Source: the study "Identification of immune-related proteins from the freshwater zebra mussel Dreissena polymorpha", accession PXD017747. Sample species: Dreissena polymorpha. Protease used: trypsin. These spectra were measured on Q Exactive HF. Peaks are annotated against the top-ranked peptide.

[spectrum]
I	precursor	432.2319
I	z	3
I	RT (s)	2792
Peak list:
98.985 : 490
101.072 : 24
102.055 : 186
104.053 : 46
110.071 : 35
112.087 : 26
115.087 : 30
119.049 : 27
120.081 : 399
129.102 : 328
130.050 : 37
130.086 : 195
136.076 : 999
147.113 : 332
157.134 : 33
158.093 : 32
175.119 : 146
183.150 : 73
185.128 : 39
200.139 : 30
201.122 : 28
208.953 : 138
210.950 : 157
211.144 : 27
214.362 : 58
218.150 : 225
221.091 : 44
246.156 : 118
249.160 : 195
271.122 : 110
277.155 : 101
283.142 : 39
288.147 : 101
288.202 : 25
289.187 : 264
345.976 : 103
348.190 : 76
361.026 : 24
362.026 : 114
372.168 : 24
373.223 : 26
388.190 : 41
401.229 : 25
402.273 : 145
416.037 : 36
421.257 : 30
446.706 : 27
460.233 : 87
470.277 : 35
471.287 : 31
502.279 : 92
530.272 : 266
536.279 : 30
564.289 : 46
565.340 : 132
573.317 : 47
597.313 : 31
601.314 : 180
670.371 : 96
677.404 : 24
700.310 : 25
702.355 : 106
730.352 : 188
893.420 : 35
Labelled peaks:
mz,ion
147.11,y1
218.15,y2
289.19,y3
402.27,y4
565.34,y5
288.15,b2
401.23,b3
201.12,b3^2
530.27,b4
601.31,b5
730.35,b6
893.42,b7
129.10,y1-H2O
130.09,y1-NH3
200.14,y2-H2O
573.32,y10-H2O^2
271.12,b2-NH3
502.28,a4
157.13,internal LA-CO
185.13,internal LA
249.16,internal YL-CO
277.16,internal YL
348.19,internal YLA
102.06,imm E
104.05,imm M
112.09,imm R-NH3
136.08,imm Y
First choice: MRLEAEYLAAK (secure, 99%)
Modified residues: none; Molecular formula: C57H95N15O17S; Mass error: -1.0 ppm; Bond coverage: 9 of 10; Species: Dreissena polymorpha; Order not fixed by the main ion series: M1-R2